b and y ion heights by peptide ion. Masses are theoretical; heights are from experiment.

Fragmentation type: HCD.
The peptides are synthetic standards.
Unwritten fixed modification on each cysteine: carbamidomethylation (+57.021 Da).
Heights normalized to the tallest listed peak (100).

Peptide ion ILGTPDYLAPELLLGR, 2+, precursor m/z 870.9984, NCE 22
175.119 12 y1
227.175 13 b2
232.140 6 y2
284.197 6 b3
345.224 7 y3
385.245 36 b4
678.880 80 y12++
729.404 12 y13++
757.914 29 y14++
797.488 49 y7
814.456 6 y15++
868.525 41 y8
873.472 10 b8
944.509 18 b9
981.609 13 y9
1144.672 9 y10
1356.752 100 y12
1509.856 6 b14
1514.821 11 y14

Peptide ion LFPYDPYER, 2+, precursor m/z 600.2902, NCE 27
175.119 2 y1
261.160 8 b2
282.642 1 y4++
304.162 1 y2
340.156 1 y5++
358.213 1 b3
421.688 1 y6++
467.225 1 y3
470.214 100 y7++
543.748 4 y8++
564.278 25 y4
679.305 14 y5
842.368 9 y6
939.421 35 y7
1086.489 1 y8

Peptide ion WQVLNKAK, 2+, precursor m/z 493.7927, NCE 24
147.113 9 y1
218.150 5 y2
315.145 51 b2
346.245 2 y3
400.753 8 y7++
414.214 14 b3
420.740 1 b7++
460.288 8 y4
527.298 2 b4
573.372 29 y5
641.341 1 b5
672.440 100 y6
769.436 1 b6
800.499 17 y7
840.473 7 b7

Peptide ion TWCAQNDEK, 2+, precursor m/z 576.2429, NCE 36
147.113 20 y1
276.155 23 y2
288.134 47 b2
391.182 14 y3
448.165 3 b3
505.225 31 y4
633.284 17 y5
704.321 48 y6
864.352 100 y7
1050.431 3 y8

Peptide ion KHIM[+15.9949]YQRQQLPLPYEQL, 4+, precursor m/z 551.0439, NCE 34
127.087 3 b3+++
132.102 56 y1
260.160 9 y2
266.161 6 b2
367.859 1 b8+++
379.245 4 b3
389.203 2 y3
410.545 27 b9+++
448.240 33 b10+++
480.591 13 b11+++
487.255 4 b7++
526.281 2 b4
615.314 73 b9++
649.319 15 y5
671.856 96 b10++
720.382 21 b11++
762.403 4 y6
776.924 100 b12++
817.403 2 b6
825.451 3 b13++
859.456 3 y7
906.983 8 b14++
971.504 3 b15++
973.504 2 b7

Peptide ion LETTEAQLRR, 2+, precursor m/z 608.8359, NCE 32
175.119 100 y1
243.134 34 b2
322.204 25 y5++
344.182 9 b3
437.249 10 y7++
487.773 70 y8++
552.294 21 y9++
643.400 11 y5
772.442 7 y6
873.490 7 y7
1042.553 30 b9

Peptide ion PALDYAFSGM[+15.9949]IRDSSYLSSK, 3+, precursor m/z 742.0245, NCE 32
147.113 46 y1
169.097 100 b2
234.145 35 y2
282.181 36 b3
321.177 35 y3
397.208 46 b4
434.261 11 y4
560.271 16 b5
680.332 15 y12++
771.388 11 y7
797.383 25 y14++
832.901 38 y15++
886.415 9 y8
914.433 41 y16++
971.946 41 y17++
1028.488 34 y18++
1039.480 11 b19++
1064.007 33 y19++

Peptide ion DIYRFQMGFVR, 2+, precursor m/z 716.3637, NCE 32
175.119 99 y1
229.118 14 b2
478.277 9 y4
548.283 9 b4
609.318 14 y5
658.850 100 y10++
695.351 11 b5
737.376 14 y6
884.445 37 y7
1011.472 15 b8
1257.609 14 b10

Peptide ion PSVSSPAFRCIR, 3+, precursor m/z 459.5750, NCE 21
175.119 2 y1
185.092 14 b2
284.160 3 b3
371.193 1 b4
465.246 1 b9++
503.766 6 y8++
547.282 60 y9++
596.816 57 y10++
626.314 1 b7
640.332 100 y11++
822.440 1 y6

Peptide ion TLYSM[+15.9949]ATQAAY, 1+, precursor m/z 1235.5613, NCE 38
182.081 16 y1
215.139 100 b2
253.118 5 y2
378.202 34 b3
465.234 17 b4
612.270 6 b5
683.307 6 b6

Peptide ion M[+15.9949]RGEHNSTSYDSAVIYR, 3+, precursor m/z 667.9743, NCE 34
175.119 48 y1
314.137 58 b5++
338.182 11 y2
371.158 92 b6++
414.674 49 b7++
451.266 19 y3
465.198 7 b8++
490.208 32 b4
508.714 11 b9++
550.335 28 y4
621.372 23 y5
627.267 54 b5
647.759 9 b11++
708.404 100 y6
741.310 9 b6
823.431 99 y7
828.342 6 b7
986.494 50 y8
1073.526 74 y9
1174.574 28 y10
1261.606 17 y11

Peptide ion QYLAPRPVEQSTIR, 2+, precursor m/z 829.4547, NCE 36
175.119 100 y1
288.203 7 y2
292.129 85 b2
405.213 62 b3
591.833 33 y10++
604.341 45 y5
683.894 7 y12++
729.404 8 b6
765.425 8 y13++
929.505 95 y8
1054.568 35 b9
1483.790 9 b13

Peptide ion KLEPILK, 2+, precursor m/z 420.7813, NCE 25
147.113 56 y1
242.186 13 b2
260.197 28 y2
291.186 1 b5++
371.229 14 b3
373.281 2 y3
468.282 3 b4
470.334 52 y4
581.366 47 b5
599.376 49 y5
694.450 32 b6
712.460 100 y6

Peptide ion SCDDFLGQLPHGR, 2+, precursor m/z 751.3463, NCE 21
175.119 24 y1
232.140 14 y2
248.070 16 b2
466.252 100 y4
478.124 15 b4
579.336 24 y5
625.192 23 b5
738.276 18 b6
764.416 66 y7
877.500 25 y8
1024.569 24 y9
1036.440 42 b9
1133.493 14 b10
1254.623 17 y11